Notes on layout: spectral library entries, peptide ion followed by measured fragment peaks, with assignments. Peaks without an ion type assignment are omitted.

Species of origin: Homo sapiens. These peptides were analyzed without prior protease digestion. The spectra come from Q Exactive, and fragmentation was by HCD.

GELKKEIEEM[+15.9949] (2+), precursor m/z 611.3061
m/z:86.097 I:62 assignment:Imm-L/I, m/z:102.055 I:14 assignment:Imm-E, m/z:159.076 I:22 assignment:a2,
m/z:166.053 I:100 assignment:y1, m/z:187.071 I:34 assignment:b2, m/z:240.136 I:6 assignment:internal KE-H2O,
m/z:242.186 I:11 assignment:internal LK, m/z:243.135 I:7 assignment:internal EL, m/z:258.145 I:12 assignment:internal KE,
m/z:277.085 I:46 assignment:y2-H2O, m/z:295.096 I:20 assignment:y2, m/z:300.158 I:8 assignment:b3,
m/z:406.127 I:19 assignment:y3-H2O, m/z:424.141 I:6 assignment:y3, m/z:464.256 I:17 assignment:b8²⁺,
m/z:486.273 I:11 assignment:y8-CH4SO²⁺, m/z:509.270 I:7 assignment:y8-H2O²⁺, m/z:518.274 I:45 assignment:y8²⁺,
m/z:528.782 I:17 assignment:b9²⁺, m/z:579.307 I:79 assignment:prec-CH4SO²⁺, m/z:602.300 I:40 assignment:prec-H2O²⁺,
m/z:685.390 I:15 assignment:b6, m/z:794.360 I:22 assignment:y6, m/z:798.471 I:22 assignment:b7,
m/z:858.460 I:7 assignment:y7-CH4SO, m/z:909.505 I:6 assignment:b8-H2O, m/z:922.453 I:21 assignment:y7,
m/z:927.517 I:32 assignment:b8, m/z:1035.546 I:9 assignment:y8, m/z:1038.558 I:6 assignment:b9-H2O,
m/z:1056.562 I:24 assignment:b9
Confidence in the match: almost certain

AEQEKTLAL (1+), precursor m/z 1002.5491
m/z:84.081 I:35 assignment:Imm-K-NH3, m/z:86.097 I:19 assignment:Imm-L/I, m/z:101.071 I:14 assignment:Imm-Q,
m/z:201.090 I:10 assignment:b2, m/z:240.134 I:16 assignment:internal EK-H2O, m/z:258.108 I:25 assignment:internal EQ,
m/z:258.144 I:10 assignment:internal EK, m/z:329.147 I:25 assignment:b3, m/z:368.193 I:16 assignment:internal QEK-H2O,
m/z:386.203 I:18 assignment:internal QEK, m/z:458.188 I:52 assignment:b4, m/z:545.365 I:24 assignment:y5,
m/z:586.283 I:35 assignment:b5, m/z:669.321 I:19 assignment:b6-H2O, m/z:674.408 I:9 assignment:y6,
m/z:687.328 I:76 assignment:b6, m/z:772.414 I:14 assignment:a7, m/z:782.403 I:53 assignment:b7-H2O,
m/z:800.408 I:93 assignment:b7, m/z:853.443 I:25 assignment:b8-H2O, m/z:871.452 I:100 assignment:b8,
m/z:984.544 I:41 assignment:prec-H2O
Confidence in the match: almost certain